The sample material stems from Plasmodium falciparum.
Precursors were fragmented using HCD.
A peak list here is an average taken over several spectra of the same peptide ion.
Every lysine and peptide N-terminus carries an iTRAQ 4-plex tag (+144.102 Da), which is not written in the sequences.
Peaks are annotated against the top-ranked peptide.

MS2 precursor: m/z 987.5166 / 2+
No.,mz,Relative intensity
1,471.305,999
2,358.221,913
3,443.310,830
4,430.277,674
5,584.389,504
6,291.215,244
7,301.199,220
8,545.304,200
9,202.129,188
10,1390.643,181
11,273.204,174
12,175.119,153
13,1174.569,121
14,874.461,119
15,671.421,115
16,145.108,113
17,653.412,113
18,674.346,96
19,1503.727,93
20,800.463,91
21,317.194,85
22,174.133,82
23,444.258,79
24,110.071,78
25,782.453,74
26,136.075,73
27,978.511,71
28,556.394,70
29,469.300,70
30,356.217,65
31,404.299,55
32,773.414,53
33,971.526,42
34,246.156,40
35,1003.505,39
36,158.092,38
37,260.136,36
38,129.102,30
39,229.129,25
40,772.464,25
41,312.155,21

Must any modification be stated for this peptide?
No modifications to list.

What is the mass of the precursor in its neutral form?
The calculation (m/z − 1.00728) × 2 returns 1973.019 Da.

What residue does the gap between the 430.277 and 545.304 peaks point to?
The spacing of 115.027 matches aspartate (D), whose residue mass is 115.027.

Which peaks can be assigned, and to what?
{"175.119": "y1 +R", "246.156": "y2 +A", "317.194": "y3 +A", "430.277": "y4 +I", "545.304": "y5 +D", "674.346": "y6 +E", "773.414": "y7 +V", "874.461": "y8 +T", "1003.505": "y9 +E", "1174.569": "y11 +GN", "1390.643": "y13 +SE", "1503.727": "y14 +I", "202.129": "b1 +G", "301.199": "b2 +V", "358.221": "b3 +G", "471.305": "b4 +I", "584.389": "b5 +I", "671.421": "b6 +S", "800.463": "b7 +E", "971.526": "b9 +GN", "158.092": "y1-NH3", "229.129": "y2-NH3", "653.412": "b6-H2O", "782.453": "b7-H2O", "174.133": "a1", "273.204": "a2", "443.310": "a4", "556.394": "a5", "772.464": "a7", "978.511": "precursor-H2O++", "145.108": "cleaved tag"}

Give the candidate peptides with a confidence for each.
1. GVGIISEGNETVEDIAAR	very strong

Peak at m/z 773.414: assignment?
The ion y7 gives the peak at m/z 773.414; it corresponds to the last 7 residues (VEDIAAR), charge 1+.

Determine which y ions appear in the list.
y1, y2, y3, y4, y5, y6, y7, y8, y9, y11, y13 and y14.

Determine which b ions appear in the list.
b1, b2, b3, b4, b5, b6, b7 and b9.